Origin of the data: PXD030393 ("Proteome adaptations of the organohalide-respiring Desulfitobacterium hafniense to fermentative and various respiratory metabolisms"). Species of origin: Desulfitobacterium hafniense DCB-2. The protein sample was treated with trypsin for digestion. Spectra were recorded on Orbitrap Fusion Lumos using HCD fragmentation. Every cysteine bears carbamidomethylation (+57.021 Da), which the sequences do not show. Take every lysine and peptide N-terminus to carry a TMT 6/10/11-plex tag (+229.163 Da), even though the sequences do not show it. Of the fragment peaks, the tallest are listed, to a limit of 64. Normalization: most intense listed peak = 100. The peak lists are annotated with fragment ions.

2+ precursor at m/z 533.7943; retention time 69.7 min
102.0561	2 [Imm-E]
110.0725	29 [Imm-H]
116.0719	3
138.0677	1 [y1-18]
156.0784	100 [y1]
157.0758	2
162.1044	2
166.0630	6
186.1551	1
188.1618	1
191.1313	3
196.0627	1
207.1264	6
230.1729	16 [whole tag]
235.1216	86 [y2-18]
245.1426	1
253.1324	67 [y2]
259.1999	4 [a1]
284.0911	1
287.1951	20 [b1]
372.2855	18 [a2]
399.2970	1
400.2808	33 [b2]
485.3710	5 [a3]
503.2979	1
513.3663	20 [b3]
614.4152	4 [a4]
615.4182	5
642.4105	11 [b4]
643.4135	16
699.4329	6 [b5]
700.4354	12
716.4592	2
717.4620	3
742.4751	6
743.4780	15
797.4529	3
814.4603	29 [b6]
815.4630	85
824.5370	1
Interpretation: GLLEGDPH
Confidence: confident
Explained intensity: 72%; Cleavages seen: 7 of 7; Precursor neutral mass: 1065.574 Da; Order not fixed by the main ion series: none